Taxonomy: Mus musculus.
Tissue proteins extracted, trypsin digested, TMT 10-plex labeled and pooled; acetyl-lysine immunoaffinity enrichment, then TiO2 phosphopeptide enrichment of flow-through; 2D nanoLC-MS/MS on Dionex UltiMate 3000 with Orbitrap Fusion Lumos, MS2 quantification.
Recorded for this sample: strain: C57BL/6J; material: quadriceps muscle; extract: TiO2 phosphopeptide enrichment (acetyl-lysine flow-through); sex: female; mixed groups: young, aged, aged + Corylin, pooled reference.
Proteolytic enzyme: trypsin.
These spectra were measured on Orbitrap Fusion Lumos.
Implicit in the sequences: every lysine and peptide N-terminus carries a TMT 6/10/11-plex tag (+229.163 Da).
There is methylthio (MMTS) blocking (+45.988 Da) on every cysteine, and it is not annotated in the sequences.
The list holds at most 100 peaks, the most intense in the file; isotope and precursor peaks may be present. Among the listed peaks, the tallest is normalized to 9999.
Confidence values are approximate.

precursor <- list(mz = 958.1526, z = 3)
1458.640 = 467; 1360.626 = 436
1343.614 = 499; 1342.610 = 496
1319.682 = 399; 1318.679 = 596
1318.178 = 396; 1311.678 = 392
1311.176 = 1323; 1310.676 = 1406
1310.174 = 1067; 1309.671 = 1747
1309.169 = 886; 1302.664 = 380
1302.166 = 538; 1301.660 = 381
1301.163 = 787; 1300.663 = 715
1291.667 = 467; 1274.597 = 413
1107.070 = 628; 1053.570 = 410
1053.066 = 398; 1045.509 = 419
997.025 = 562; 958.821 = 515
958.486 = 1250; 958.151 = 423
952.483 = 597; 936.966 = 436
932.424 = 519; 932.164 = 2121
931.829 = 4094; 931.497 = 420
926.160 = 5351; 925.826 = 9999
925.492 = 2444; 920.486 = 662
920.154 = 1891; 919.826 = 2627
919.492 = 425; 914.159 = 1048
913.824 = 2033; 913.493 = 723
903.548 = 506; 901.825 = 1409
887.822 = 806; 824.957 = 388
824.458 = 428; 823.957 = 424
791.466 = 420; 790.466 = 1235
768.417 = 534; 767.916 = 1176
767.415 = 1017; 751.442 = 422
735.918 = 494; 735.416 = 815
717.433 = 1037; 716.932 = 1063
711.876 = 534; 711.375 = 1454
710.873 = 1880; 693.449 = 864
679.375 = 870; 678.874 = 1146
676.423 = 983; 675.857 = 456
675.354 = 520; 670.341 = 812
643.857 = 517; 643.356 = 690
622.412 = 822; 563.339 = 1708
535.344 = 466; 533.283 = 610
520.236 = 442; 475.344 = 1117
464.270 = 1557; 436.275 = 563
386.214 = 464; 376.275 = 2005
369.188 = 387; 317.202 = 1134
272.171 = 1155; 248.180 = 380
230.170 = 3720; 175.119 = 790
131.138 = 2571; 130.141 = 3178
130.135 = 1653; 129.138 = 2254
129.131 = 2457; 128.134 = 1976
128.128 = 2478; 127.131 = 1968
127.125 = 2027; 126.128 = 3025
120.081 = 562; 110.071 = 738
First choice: SFVLNLGKDS[+79.9663]NNLCLHFNPR - 0.99
Chemical formula: C118[13C]8H201N32[15N]2O36PS2 | Theoretical neutral mass: 2871.4331 Da | Precursor error: +1.0 ppm | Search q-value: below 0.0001 | Source protein: Galectin-1 (Lgals1, P16045) | Location: 30-49 | Precursor neutral mass: 2871.436 Da | Order not shown by the fragments: G7-D9, S10-N12, C14-L15
Assignments: immonium H at 110.071; immonium F at 120.081; tag reporter at 126.128; tag reporter at 127.125; tag reporter at 127.131; tag reporter at 128.128; tag reporter at 128.134; tag reporter at 129.131; tag reporter at 129.138; tag reporter at 130.135; tag reporter at 130.141; tag reporter at 131.138; y1 at 175.119; tag ion at 230.170; y2 at 272.171; b1 at 317.202; y3-NH3 at 369.188; y3 at 386.214; a2 at 436.275; b2 at 464.270; y4 at 533.283; a3 at 535.344; b3 at 563.339; y5 at 670.341; b4 at 676.423; b9++ at 716.932; b9++ 13C at 717.433; b10-H3PO4++ at 751.442; b5 at 790.466; b5 13C at 791.466; b6 at 903.548; precursor-H3PO4+++ at 925.492; y7 at 932.424; precursor-NH3+++ at 952.483; precursor+++ at 958.151; precursor+++ 13C at 958.486; precursor+++ 13C2 at 958.821; y8 at 1045.509; b15-H3PO4++ at 1053.066; b15-H3PO4++ 13C at 1053.570; y11-H3PO4 at 1342.610; y11-H3PO4 13C at 1343.614